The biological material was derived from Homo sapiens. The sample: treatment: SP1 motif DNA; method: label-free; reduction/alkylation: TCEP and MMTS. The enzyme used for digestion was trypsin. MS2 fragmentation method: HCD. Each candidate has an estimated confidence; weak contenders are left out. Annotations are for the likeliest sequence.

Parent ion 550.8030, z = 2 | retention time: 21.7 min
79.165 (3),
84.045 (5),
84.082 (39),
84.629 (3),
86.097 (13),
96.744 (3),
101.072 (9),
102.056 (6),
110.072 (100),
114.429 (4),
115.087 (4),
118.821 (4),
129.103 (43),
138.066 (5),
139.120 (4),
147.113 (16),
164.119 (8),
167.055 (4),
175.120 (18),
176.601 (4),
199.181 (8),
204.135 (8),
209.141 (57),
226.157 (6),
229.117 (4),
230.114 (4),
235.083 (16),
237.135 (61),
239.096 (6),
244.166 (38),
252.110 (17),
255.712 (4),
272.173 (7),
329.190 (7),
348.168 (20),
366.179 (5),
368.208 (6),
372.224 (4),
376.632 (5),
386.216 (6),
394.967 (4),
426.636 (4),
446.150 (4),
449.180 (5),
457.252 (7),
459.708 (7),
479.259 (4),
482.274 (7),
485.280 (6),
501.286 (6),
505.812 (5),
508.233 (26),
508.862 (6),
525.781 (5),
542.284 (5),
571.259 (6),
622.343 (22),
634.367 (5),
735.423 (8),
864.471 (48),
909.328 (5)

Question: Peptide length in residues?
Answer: 9 amino acid residues.

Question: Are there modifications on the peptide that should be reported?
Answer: No, there is none to report.

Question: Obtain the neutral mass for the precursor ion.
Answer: 1099.591 Da, obtained as 2 × (m/z − 1.00728).

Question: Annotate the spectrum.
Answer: 175.12: y1; 272.17: y2; 386.22: y3; 485.28: y4; 622.34: y5; 735.42: y6; 864.47: y7; 482.27: y8++; 237.14: b2; 366.18: b3; 479.26: b4; 368.21: y3-H2O; 348.17: b3-H2O; 209.14: a2; 542.28: p-NH3++; 229.12: int VE; 84.05: imm E-H2O; 86.10: imm L/I; 102.06: imm E; 110.07: imm H

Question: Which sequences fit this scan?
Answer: HVELHVNPR
Conf.: almost certain

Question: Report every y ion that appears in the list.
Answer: y1, y2, y3, y4, y5, y6, y7 and y8.

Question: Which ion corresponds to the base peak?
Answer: The peak at m/z 110.072 is imm H: the immonium ion of histidine.

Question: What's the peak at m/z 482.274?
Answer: m/z 482.274, ion y8++, the last 8 residues (VELHVNPR), charge 2+.

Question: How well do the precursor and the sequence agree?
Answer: The m/z should be 550.8016 in theory, so the error is +2.5 ppm.